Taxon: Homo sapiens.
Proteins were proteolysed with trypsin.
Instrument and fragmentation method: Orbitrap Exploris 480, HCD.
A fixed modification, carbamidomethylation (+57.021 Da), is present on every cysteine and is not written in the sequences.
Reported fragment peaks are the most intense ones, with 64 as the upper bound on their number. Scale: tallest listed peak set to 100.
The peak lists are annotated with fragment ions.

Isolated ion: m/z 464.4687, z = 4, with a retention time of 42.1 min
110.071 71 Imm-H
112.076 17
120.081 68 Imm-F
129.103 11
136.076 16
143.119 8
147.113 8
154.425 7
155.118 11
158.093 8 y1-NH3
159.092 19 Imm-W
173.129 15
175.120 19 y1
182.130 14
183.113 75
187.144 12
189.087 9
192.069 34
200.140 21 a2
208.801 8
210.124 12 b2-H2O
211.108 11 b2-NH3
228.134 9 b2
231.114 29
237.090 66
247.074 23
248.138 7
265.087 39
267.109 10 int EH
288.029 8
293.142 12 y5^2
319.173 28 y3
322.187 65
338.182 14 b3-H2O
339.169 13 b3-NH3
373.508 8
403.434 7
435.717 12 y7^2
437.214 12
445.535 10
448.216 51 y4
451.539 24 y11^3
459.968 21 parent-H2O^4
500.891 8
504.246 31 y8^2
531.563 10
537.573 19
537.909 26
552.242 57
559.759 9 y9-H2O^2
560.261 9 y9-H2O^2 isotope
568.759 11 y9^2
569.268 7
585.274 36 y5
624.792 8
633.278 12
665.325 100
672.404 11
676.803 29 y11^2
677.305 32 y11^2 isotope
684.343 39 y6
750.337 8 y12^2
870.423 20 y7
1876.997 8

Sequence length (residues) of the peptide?
15 amino acid residues.

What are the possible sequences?
1. QVQFSEEHWVHESGR (high, 99%)

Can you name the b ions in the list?
b2.

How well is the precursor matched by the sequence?
The calculated m/z equals 464.4684; accordingly, the error equals +0.6 ppm.

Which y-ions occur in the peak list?
y1, y3, y4, y5, y6, y7, y8, y9, y11 and y12.

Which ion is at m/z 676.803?
The peak at m/z 676.803 is assigned to y11^2, which represents the last 11 residues (SEEHWVHESGR), charge 2+.